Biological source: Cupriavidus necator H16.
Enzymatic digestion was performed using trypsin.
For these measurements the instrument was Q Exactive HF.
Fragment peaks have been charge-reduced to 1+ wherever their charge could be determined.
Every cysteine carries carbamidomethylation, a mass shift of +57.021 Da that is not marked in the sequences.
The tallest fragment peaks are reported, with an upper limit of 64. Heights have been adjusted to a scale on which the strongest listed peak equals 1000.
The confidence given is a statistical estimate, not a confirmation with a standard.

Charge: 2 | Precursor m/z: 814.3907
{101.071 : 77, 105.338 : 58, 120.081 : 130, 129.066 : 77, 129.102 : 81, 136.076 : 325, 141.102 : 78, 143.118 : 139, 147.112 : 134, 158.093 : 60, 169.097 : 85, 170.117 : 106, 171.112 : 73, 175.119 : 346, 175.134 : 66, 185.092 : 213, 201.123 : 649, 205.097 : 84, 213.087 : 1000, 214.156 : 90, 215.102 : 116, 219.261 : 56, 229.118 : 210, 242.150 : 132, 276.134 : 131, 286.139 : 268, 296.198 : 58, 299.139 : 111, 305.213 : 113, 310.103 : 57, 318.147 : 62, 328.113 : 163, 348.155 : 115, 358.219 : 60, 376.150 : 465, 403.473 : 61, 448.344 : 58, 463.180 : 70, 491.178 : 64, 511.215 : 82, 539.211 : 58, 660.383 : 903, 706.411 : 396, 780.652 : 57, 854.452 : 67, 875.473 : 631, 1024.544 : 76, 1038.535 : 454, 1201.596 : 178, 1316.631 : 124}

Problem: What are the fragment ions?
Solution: [(101.071, "Imm-Q"), (120.081, "Imm-F"), (136.076, "Imm-Y"), (158.093, "y1-NH3+"), (175.119, "y1+"), (215.102, "b2+"), (242.150, "internal GAL"), (328.113, "internal DPD"), (376.150, "internal PDY"), (491.178, "internal DPDY"), (539.211, "internal PDYY"), (660.383, "y6+"), (875.473, "y8+"), (1038.535, "y9+"), (1201.596, "y10+"), (1316.631, "y11+")]

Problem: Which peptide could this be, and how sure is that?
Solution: VDPDYYSQPGALFR
Estimated confidence: 99%

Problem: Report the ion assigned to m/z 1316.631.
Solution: The ion y11+ accounts for m/z 1316.631: the last 11 residues (DYYSQPGALFR), charge 1+.

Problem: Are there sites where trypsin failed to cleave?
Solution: Missed sites: 0.

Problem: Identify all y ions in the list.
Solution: y1, y6, y8, y9, y10 and y11.

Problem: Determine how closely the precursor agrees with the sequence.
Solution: Calc. m/z 814.3912, error -0.6 ppm.